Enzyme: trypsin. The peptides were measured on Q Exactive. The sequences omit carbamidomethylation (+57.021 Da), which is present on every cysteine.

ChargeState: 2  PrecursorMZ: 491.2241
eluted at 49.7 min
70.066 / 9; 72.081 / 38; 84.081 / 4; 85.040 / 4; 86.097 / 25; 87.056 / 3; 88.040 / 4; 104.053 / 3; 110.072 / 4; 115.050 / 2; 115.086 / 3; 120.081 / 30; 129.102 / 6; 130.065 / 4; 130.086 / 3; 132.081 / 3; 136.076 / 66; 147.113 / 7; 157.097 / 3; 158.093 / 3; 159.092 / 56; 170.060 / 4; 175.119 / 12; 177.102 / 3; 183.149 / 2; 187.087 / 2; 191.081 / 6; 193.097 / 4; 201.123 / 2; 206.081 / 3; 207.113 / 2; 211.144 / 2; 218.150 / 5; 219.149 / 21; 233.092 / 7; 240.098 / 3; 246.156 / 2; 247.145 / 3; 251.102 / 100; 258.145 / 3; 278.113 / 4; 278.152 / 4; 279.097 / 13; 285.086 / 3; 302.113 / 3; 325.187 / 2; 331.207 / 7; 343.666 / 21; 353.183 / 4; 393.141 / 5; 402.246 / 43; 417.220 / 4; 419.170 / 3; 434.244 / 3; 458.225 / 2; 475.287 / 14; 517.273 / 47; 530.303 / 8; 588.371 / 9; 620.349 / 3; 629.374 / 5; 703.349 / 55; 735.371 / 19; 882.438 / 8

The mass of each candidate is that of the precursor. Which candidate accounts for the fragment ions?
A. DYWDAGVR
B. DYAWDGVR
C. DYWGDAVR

Candidate A. b and y ion matches: 6 for A, 4 for B and 4 for C.

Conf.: confident
Peak identities: {"72.081": "immonium V", "88.040": "a1", "129.102": "int(GV-CO)", "136.076": "immonium Y", "157.097": "int(GV)", "158.093": "y1-NH3", "159.092": "immonium W", "175.119": "y1", "251.102": "a2", "279.097": "b2", "302.113": "int(WD)", "331.207": "y3", "343.666": "y6-NH3(2+)", "402.246": "y4", "517.273": "y5", "703.349": "y6"}